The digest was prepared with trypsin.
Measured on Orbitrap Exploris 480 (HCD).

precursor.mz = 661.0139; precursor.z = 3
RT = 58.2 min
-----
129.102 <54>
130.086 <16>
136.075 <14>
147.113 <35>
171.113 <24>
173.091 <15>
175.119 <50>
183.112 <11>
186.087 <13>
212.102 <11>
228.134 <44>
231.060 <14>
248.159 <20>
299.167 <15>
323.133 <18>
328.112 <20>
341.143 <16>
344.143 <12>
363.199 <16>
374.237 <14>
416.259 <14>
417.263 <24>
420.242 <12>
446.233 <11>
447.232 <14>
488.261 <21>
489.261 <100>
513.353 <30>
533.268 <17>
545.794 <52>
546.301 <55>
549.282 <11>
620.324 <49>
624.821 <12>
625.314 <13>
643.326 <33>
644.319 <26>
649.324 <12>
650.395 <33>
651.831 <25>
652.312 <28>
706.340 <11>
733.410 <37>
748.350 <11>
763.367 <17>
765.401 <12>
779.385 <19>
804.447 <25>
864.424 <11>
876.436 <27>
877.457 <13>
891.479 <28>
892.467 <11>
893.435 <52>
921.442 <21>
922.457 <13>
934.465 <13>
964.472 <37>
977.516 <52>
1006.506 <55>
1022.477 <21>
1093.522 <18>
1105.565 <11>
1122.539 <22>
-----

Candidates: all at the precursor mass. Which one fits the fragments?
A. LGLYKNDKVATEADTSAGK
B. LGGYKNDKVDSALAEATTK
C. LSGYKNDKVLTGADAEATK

B = LGGYKNDKVDSALAEATTK. How many b and y ions match? 4 for A, 17 for B and 3 for C.

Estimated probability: 0.99
Fragment ions:
m/z 1006.506: y10
m/z 129.102: y1-H2O
m/z 620.324: y6
m/z 228.134: b3
m/z 733.410: y7
m/z 147.113: y1
m/z 891.479: y9
m/z 804.447: y8
m/z 171.113: b2
m/z 488.261: b9^2+
m/z 248.159: y2
m/z 130.086: y1-NH3
m/z 136.075: imm. Y
m/z 877.457: y16^2+
m/z 934.465: y18^2+
m/z 420.242: y4
m/z 624.821: b12^2+
m/z 549.282: y5
m/z 748.350: b7
m/z 1105.565: y11